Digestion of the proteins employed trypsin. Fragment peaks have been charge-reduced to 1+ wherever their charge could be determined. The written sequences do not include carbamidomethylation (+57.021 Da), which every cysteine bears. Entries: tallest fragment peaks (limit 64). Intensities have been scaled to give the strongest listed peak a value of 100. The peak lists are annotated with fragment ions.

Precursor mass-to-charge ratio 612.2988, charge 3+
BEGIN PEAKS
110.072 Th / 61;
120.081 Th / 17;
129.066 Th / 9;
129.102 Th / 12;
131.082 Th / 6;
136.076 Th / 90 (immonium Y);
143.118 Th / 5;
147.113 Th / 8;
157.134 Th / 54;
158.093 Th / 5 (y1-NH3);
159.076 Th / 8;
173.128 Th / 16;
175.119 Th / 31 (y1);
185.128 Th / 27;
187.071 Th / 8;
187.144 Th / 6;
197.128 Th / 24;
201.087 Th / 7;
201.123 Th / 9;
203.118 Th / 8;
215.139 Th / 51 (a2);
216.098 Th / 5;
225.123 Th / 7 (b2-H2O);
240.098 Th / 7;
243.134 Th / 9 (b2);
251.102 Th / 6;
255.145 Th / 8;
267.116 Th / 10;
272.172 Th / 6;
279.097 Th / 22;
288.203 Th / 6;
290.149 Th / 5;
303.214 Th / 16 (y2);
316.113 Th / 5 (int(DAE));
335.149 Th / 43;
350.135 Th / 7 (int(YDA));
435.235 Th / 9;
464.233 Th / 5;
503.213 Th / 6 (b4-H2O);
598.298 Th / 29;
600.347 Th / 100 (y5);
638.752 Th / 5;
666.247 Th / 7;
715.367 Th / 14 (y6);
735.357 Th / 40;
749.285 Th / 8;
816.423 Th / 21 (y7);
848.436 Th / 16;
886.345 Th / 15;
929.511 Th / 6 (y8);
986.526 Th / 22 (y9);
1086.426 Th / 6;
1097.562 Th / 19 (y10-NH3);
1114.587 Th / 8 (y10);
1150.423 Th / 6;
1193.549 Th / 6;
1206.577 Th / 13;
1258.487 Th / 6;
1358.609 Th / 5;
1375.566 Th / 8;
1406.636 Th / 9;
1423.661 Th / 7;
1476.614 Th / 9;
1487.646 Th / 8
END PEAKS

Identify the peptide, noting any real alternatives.
- ELYDAEQGLTDPAEKR | 0.99

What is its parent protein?
Uncharacterized protein LOC118277469 isoform X1 (LOC118277469, A0A9R0EX24, Spodoptera frugiperda), residues 1611 to 1626 (other genes whose proteins hold it: 1).

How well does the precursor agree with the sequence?
The theoretical m/z is 612.2988, which gives an error of +0.1 ppm.